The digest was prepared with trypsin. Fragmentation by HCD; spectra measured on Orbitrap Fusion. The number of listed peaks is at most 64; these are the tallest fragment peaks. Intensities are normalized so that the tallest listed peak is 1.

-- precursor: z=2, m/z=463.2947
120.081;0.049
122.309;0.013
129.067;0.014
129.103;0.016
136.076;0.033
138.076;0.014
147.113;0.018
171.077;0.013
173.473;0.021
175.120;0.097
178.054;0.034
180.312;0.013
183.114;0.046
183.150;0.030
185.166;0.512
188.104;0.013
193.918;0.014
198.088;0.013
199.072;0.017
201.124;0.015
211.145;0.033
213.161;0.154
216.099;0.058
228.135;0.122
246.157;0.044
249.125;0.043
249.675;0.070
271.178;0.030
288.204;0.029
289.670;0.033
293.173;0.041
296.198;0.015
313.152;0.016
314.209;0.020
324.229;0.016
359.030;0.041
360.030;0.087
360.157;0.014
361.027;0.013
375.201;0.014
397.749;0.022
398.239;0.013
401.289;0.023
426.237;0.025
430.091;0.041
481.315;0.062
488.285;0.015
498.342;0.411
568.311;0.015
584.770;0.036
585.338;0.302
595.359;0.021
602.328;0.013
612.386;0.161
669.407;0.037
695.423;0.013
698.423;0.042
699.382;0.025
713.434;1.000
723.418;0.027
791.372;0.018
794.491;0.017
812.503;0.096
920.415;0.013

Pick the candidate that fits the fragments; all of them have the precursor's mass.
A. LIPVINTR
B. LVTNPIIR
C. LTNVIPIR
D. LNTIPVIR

B, sequence LVTNPIIR. Matched b and y ions: 3 for A, 10 for B, 5 for C and 4 for D.

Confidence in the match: 99%
Annotation:
| m/z | ion |
|---|---|
| 175.120 | y1 |
| 183.114 | internal VT-H2O |
| 183.150 | internal PI-CO |
| 185.166 | a2 |
| 188.104 | internal TN-CO |
| 198.088 | internal TN-H2O |
| 201.124 | internal VT |
| 211.145 | internal PI |
| 213.161 | b2 |
| 216.099 | internal TN |
| 249.675 | y4^2 |
| 271.178 | y2-NH3 |
| 288.204 | y2 |
| 296.198 | b3-H2O |
| 313.152 | internal TNP |
| 314.209 | b3 |
| 324.229 | internal PII |
| 397.749 | y7-H2O^2 |
| 398.239 | y7-NH3^2 |
| 401.289 | y3 |
| 426.237 | internal TNPI |
| 481.315 | y4-NH3 |
| 498.342 | y4 |
| 595.359 | y5-NH3 |
| 612.386 | y5 |
| 695.423 | y6-H2O |
| 713.434 | y6 |
| 794.491 | y7-H2O |
| 812.503 | y7 |